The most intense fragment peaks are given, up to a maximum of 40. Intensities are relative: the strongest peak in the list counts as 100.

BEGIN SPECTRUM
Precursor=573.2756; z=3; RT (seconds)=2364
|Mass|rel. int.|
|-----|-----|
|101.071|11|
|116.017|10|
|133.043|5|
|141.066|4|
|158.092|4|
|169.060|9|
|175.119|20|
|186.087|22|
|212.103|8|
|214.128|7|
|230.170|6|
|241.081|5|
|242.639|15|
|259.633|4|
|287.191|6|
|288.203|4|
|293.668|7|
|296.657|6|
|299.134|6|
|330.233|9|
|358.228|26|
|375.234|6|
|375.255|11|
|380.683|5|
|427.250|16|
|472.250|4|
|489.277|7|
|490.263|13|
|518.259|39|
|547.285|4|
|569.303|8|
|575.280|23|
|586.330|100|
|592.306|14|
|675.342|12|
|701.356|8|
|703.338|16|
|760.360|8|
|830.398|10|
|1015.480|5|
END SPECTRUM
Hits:
  [TMT6plex]-GAC[Carbamidomethyl]GQGQEDPNSLR - 99%
Molecular formula: C65[13C]4H113N22[15N]O26S
Calculated monoisotopic mass: 1716.8052 Da
Matched intensity: 79%
Cleavages seen: 13 of 13
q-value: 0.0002
Protein match: Serine protease HTRA1 (Htra1, Q9R118)
Neutral mass: 1716.805 Da
What each peak is:
Q immonium 101.071
C(cam) immonium 133.043
y1-NH3 158.092
y1 175.119
internal GQ 186.087
internal PN 212.103
cleaved tag 230.170
b1 287.191
y2 288.203
y5++ 293.668
internal PNS 299.134
a2 330.233
b2 358.228
y3 375.234
y4-NH3 472.250
y4 489.277
a3 490.263
b3 518.259
a4 547.285
y5-NH3 569.303
b4 575.280
y5 586.330
a5 675.342
y6 701.356
b5 703.338
b6 760.360
y7 830.398
y9 1015.480

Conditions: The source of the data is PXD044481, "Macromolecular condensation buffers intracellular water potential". The sample was sourced from Mus musculus. Experimental condition: material: primary lung fibroblasts; tmt channels: control, hypoosmotic, hyperosmotic, low temperature, high temperature (duplicates) mixed in one run. Enzyme used for proteolysis: trypsin. Spectra were acquired by HCD fragmentation; the instrument was Q Exactive.